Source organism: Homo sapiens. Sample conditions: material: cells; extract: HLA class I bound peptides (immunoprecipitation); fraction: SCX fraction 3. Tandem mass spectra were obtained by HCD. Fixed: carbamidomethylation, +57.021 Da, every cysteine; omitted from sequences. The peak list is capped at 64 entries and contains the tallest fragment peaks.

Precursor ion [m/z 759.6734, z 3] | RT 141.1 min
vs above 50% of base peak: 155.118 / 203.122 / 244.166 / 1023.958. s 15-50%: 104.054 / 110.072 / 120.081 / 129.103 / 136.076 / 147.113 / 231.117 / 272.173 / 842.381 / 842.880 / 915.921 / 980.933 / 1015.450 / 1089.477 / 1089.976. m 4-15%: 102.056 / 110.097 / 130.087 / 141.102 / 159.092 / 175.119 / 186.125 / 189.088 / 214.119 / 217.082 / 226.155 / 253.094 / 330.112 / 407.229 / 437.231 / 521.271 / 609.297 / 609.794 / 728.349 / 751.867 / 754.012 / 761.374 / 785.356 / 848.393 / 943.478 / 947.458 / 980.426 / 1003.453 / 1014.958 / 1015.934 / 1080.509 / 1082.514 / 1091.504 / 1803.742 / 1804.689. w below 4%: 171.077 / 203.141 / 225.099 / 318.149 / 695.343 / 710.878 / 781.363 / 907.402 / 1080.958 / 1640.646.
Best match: VMSEFNNNFRQQ(deam)MENYPK
Posterior probability: 35%
Also possible: VMSEFNNNFRQ(deam)QMENYPK - 30%; VMSEFNNN(deam)FRQQMENYPK - 20%; VMSEFNN(deam)NFRQQMENYPK - 10%
Too few site-determining ions to place the modification firmly.
Source protein: CD63 antigen (CD63, P08962)
Observed mass: 2275.998 Da
Explained peaks (best match): 203.122 (a2); 1023.958 (y16^2); 244.166 (y2); 136.076 (immonium Y); 915.921 (y14^2); 120.081 (immonium F); 129.103 (y1-H2O); 1089.976 (y17^2+i); 231.117 (b2); 147.113 (y1); 842.880 (y13^2+i); 104.054 (immonium M); 1015.450 (y16-NH3^2); 980.933 (y15^2+i); 1089.477 (y17^2); 842.381 (y13^2); 980.426 (y15^2); 226.155 (y2-H2O); 189.088 (int. SE-CO); 130.087 (y1-NH3); 217.082 (int. SE); 521.271 (y4); 102.056 (immonium E); 785.356 (y12^2); 728.349 (y11^2); 754.012 (precursor-NH3^3); 407.229 (y3); 1014.958 (y16-H2O^2); 781.363 (y6); 318.149 (b3); 1080.958 (y17-NH3^2); 907.402 (y14-NH3^2)